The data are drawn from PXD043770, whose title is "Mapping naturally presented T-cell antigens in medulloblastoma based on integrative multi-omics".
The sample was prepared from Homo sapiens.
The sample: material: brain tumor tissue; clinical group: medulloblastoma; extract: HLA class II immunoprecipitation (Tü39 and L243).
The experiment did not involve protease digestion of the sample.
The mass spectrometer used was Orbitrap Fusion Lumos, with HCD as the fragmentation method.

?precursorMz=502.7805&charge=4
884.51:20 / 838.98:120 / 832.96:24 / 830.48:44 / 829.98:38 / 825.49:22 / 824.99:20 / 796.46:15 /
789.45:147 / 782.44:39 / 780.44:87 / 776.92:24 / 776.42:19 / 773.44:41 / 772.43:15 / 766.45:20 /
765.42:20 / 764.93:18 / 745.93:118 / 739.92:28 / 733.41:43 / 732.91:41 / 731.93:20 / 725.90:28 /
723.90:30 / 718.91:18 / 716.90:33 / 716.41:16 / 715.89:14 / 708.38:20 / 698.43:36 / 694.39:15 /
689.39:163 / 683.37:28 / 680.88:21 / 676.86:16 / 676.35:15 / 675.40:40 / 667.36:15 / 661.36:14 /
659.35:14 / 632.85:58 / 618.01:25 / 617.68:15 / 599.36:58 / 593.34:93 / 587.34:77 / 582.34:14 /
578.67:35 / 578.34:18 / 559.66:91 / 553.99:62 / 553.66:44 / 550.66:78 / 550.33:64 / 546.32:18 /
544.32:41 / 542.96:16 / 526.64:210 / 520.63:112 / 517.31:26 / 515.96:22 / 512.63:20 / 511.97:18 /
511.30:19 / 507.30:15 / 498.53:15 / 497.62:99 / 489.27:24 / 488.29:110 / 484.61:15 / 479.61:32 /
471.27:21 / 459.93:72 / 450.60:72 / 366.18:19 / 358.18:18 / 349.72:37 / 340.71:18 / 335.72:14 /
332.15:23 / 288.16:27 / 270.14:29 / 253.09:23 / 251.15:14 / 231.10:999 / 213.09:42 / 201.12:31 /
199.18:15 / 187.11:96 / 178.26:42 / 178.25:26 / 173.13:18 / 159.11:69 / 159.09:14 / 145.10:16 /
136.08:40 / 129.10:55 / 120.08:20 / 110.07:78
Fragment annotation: 231.10 y2; 526.64 b13+++; 689.39 b11++; 789.45 b13++; 838.98 b14++; 745.93 b12++; 497.62 b12+++; 187.11 internal-SV; 593.34 b15+++; 559.66 b14+++; 780.44 b13-H2O++; 110.07 Imm-H; 459.93 b11+++; 159.11 internal-SV-CO; 599.36 b5; 632.85 b10++; 830.48 b14-H2O++ 13C; 213.09 y2-H2O; 829.98 b14-H2O++; 349.72 b6++; 698.43 b6; 201.12 internal-IS; 270.14 internal-SVT-H2O; 288.16 internal-SVT; 253.09 internal-DH; 332.15 y3; 471.27 b4; 680.88 b11-NH3++; 884.51 b7; 366.18 internal-DHL; 340.71 b6-H2O++; 173.13 internal-IS-CO; 358.18 b3; 251.15 internal-HL; 159.09 Imm-W; 582.34 b5-NH3
Call: SNRIKVWKDHLISVTPD
How sure: 0.99
Alternatives: none found
Formula: C90H146N26O26
Precursor error: +1.4 ppm
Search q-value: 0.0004
From protein: Inter-alpha-trypsin inhibitor heavy chain H5 (ITIH5, Q86UX2)
Protein positions: 337-353
Species: Homo sapiens
Measured neutral mass: 2007.093 Da